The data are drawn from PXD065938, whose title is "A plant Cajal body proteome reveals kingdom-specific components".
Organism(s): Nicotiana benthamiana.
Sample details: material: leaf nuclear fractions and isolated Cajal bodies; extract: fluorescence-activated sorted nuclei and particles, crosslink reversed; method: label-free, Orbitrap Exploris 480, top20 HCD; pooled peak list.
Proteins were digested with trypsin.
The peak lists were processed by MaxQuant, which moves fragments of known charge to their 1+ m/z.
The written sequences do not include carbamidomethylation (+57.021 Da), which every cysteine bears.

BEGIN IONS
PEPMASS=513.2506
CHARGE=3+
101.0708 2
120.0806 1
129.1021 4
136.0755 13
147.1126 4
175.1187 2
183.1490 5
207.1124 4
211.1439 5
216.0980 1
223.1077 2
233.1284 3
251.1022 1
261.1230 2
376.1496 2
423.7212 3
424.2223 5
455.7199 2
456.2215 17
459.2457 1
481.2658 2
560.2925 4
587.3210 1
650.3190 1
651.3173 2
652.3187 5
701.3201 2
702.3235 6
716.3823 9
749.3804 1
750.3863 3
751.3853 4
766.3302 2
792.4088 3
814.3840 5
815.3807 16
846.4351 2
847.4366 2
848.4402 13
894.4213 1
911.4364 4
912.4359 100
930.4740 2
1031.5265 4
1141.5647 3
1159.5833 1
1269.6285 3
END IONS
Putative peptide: YSQQTDVGVTHFR (confidence 99%)
PTMs: none; Measured neutral mass: 1536.730 Da
Peak annotations: Imm-Q (101.0708), Imm-F (120.0806), Imm-Y (136.0755), y1 (175.1187), a2 (223.1077), b2 (251.1022), y3 (459.2457), y4 (560.2925), y6 (716.3823), y8 (930.4740), y9 (1031.5265), y10-H2O (1141.5647), y10 (1159.5833), y11-H2O (1269.6285)